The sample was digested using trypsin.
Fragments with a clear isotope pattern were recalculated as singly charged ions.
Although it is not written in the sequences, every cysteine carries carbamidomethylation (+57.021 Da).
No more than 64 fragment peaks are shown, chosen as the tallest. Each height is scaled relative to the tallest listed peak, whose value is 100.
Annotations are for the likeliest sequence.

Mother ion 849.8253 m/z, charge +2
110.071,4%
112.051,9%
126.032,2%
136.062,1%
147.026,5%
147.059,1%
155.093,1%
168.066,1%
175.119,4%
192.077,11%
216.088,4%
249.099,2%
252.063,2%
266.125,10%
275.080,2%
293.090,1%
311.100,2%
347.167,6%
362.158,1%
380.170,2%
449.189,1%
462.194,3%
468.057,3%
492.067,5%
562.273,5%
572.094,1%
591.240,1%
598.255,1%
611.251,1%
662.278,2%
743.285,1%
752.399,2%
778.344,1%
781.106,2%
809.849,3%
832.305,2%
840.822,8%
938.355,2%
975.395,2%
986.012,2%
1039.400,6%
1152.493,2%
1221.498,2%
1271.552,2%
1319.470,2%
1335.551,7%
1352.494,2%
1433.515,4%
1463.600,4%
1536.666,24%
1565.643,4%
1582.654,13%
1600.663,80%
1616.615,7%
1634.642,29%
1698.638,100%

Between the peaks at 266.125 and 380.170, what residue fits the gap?
Observed 114.045, residue mass 114.043, matched to asparagine (N).

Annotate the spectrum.
175.119: y(1) +R
347.167: y(3) +GD
462.194: y(4) +D
591.240: y(5) +E
662.278: y(6) +A
938.355: y(8) +EM(ox)
1039.400: y(9) +T
1152.493: y(10) +I
1319.470: y(11) +S(ph)
1433.515: y(12) +N
266.125: b(2) +HQ
380.170: b(3) +N
1352.494: b(11)
975.395: y(9)-CH4SO
1221.498: y(11)-H3PO4
611.251: y(11)-H3PO4 2+
1335.551: y(12)-H3PO4
1463.600: y(13)-H3PO4
249.099: b(2)-NH3
362.158: b(3)-H2O
449.189: b(4)-H3PO4
562.273: b(5)-H3PO4
743.285: b(6)-H2O
840.822: p-H2O 2+
1698.638: p
110.071: imm H

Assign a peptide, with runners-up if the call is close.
{"HQNS(ph)ITEM(ox)AEDGDR": "very strong"}

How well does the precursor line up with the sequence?
Against the calculated m/z of 849.8249, the error is +0.5 ppm.

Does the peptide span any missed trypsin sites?
No, none.

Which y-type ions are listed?
y1, y3, y4, y5, y6, y8, y9, y10, y11 and y12.

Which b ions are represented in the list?
b2, b3 and b11.